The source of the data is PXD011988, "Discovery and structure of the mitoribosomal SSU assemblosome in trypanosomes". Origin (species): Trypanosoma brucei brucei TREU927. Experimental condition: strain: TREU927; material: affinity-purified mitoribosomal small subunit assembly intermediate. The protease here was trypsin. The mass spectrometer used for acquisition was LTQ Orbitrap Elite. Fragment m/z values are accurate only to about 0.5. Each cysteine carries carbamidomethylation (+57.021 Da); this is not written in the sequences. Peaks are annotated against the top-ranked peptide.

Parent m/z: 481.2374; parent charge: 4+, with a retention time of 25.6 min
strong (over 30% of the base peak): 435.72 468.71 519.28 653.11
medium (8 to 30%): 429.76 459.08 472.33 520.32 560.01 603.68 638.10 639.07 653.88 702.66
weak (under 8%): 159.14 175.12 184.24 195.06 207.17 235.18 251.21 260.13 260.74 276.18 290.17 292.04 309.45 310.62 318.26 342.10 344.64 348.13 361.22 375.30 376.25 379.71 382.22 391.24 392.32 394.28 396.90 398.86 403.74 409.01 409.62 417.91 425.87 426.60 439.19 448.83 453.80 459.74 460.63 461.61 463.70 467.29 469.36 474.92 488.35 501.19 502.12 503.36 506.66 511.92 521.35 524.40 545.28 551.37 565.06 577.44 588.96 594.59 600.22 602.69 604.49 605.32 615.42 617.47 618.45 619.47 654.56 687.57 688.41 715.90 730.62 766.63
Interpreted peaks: 175.12 is y1 +R | 391.24 is y3 +TD | 519.28 is y4 +Q | 618.45 is y5 +V | 459.74 is y7²⁺ +NW | 560.01 is b9²⁺ | 653.11 is b10²⁺ +W | 435.72 is b10³⁺ | 702.66 is b11²⁺ +V | 468.71 is b11³⁺ | 159.14 is imm. W | 520.32 is y4 13C
Peptide call: RTVEHFAYNWVQTDR [0.99]
Chemical formula: C86H124N26O25
Calculated monoisotopic mass: 1920.9231 Da
Error: -1.4 ppm
Share of listed intensity explained: 63%
Cleavages seen: 6 of 14
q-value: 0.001
Neutral mass: 1920.920 Da
Stretches of unproven order: R1-Y8, T13-D14